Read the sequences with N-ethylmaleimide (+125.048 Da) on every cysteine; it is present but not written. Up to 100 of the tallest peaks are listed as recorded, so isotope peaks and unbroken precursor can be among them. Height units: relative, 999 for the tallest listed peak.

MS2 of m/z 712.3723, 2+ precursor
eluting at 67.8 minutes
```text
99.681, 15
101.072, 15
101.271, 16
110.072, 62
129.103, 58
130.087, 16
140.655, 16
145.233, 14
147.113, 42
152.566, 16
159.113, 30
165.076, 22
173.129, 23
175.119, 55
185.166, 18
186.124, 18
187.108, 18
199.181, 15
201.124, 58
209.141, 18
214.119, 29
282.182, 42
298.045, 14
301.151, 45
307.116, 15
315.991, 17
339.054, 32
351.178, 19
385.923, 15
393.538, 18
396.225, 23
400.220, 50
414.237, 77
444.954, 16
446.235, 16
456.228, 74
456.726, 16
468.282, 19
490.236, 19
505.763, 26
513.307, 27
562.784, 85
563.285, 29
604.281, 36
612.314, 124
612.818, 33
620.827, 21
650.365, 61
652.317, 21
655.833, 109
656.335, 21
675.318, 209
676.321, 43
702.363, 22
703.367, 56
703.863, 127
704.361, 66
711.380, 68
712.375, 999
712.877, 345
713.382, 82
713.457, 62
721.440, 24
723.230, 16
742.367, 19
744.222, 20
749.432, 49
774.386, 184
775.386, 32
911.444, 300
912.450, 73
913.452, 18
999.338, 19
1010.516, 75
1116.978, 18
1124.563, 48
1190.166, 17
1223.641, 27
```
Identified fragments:
- 175.119: y1 +R
- 490.236: y4 +NSN
- 604.281: y5 +N
- 675.318: y6 +A
- 774.386: y7 +V
- 911.444: y8 +H
- 456.228: y8(2+)
- 1010.516: y9 +V
- 505.763: y9(2+)
- 1124.563: y10 +N
- 562.784: y10(2+)
- 612.314: y11(2+) +V
- 655.833: y12(2+) +S
- 201.124: b2 +IS
- 414.237: b4 +VN
- 513.307: b5 +V
- 650.365: b6 +H
- 749.432: b7 +V
- 282.182: b3-18
- 396.225: b4-18
- 173.129: a2
- 721.440: a7
- 703.367: prec-18(2+)
- 703.863: prec-17(2+)
- 712.375: prec(2+)
- 159.113: internal-SV-28
- 186.124: internal-VN-28
- 187.108: internal-SV
- 214.119: internal-VN
- 301.151: internal-SVN
- 351.178: internal-NVH
- 400.220: internal-SVNV
- 110.072: immonium H
- 456.726: y8(2+) isotope
- 563.285: y10(2+) isotope
- 612.818: y11(2+) isotope
- 656.335: y12(2+) isotope
- 676.321: y6 isotope
- 704.361: prec-17(2+) isotope
- 712.877: prec(2+) isotope
- 713.382: prec(2+) 2nd isotope
- 775.386: y7 isotope
- 912.450: y8 isotope
- 913.452: y8 2nd isotope
Plausible peptides:
1. ISVNVHVANNSNR, 0.99
Chemical formula: C58H98N22O20
Explained intensity: 84%
Bonds covered: 10 of 12
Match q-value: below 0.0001
Protein match: Kurtz arrestin (krz, Q9V393)
Protein's organism: Drosophila melanogaster

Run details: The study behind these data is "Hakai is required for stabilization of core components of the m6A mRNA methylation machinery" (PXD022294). Derived from Drosophila melanogaster. Experimental condition: strain: S2R+; material: cells; genotype: control knockdown (lacZ dsRNA). Protein digestion was performed with trypsin. Which instrument and fragmentation? Q Exactive Plus and HCD.